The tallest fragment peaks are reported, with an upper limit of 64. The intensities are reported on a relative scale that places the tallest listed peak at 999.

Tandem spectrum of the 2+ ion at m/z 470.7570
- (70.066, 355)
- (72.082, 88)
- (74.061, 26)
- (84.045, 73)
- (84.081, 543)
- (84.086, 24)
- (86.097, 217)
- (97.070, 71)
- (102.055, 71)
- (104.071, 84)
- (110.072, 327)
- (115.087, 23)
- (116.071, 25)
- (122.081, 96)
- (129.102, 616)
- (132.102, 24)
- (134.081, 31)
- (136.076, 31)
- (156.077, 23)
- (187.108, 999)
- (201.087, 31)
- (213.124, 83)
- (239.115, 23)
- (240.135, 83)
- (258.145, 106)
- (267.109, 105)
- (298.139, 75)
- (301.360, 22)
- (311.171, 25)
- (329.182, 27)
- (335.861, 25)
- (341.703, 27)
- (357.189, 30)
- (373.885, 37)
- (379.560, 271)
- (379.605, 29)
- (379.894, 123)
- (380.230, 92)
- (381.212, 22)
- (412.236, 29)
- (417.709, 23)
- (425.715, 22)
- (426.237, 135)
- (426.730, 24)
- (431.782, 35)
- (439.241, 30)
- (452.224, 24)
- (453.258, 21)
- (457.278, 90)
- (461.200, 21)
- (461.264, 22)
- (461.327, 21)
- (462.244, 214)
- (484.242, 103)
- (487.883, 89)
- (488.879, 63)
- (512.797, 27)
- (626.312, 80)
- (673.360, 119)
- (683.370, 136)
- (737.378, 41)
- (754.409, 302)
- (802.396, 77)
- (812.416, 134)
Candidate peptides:
1. KEAKPEAPA, 99%
PTMs: none; Precursor mass error: -3.3 ppm; Matched intensity: 52%; Backbone bonds with an ion: 7 of 8; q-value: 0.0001; Neutral mass: 939.499 Da
Peak identities:
70.066 Imm-P
84.045 Imm-E-H2O
84.081 Imm-K-NH3
102.055 Imm-E
187.108 y_2
201.087 int(EA)
240.135 b_2-H2O
258.145 b_2
298.139 int(PEA)
311.171 b_3-H2O
329.182 b_3
426.237 b_8²⁺
457.278 b_4
462.244 prec-NH3²⁺
484.242 y_5
683.370 b_6
737.378 b_7-NH3
754.409 b_7
812.416 y_8

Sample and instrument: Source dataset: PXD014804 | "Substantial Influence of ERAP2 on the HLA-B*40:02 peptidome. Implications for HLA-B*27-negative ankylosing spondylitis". The material is from Homo sapiens. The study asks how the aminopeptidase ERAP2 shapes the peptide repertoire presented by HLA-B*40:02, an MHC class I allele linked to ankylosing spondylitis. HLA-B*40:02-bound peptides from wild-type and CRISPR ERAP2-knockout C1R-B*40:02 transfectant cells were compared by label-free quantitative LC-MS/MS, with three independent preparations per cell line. HLA class I peptides immunopurified from 1x10^9 cells with W6/32 antibody, eluted with 1% TFA, 5 kDa filtered; Reprosil C18-Aqua capillary column, 180 min 7-40% acetonitrile gradient, Q Exactive Plus data-dependent MS/MS. Protease digestion: not performed. Fragmentation was done with HCD.